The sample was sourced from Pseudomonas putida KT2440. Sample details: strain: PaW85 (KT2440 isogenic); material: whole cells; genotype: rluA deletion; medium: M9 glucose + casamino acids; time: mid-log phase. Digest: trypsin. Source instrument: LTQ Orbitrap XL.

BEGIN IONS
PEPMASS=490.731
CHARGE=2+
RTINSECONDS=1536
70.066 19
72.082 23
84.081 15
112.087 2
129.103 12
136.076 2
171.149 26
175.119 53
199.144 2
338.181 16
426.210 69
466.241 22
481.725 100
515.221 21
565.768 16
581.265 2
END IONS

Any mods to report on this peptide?
No.

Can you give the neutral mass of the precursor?
The calculation (m/z − 1.00728) × 2 returns 979.447 Da.

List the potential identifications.
ENRDQYR, probability 99%

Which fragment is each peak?
precursor-H2O++	481.73
y6++	426.21
y1	175.12
y3	466.24
b4	515.22
y2	338.18
imm. Y	136.08
imm. R-NH3	112.09
y4	581.27

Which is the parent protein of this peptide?
N-succinyl-L,L-diaminopimelate aminotransferase alternative (dapC, Q88MI3), residues 299 to 305.